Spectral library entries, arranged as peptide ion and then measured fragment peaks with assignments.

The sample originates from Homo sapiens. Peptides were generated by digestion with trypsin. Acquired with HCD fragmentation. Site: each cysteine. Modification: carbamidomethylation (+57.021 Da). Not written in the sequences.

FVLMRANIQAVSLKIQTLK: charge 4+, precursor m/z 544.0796
120.081 100 Imm-F
129.103 24 y1-H2O
130.086 8 y1-NH3
147.113 14 y1
206.093 5
219.150 100 a2
247.145 25 b2
294.953 45
336.207 10
361.245 4 y3
414.233 19
449.752 10
464.960 4
465.805 13 y8++
489.304 8 y4
515.336 9 y9++
550.855 8 y10++
586.315 8
602.390 17 y5
605.365 15 y16+++
637.385 15
643.058 98 y17+++
662.329 15
671.410 4
676.081 20 y18+++
693.348 4
694.331 12
699.397 12
714.380 4
730.489 19 y6
746.440 4
827.456 9
843.565 10 y7
846.489 7
898.494 19
930.605 36 y8
997.558 10
1029.674 9 y9
1066.597 4
1100.706 15 y10
Est. probability: 99%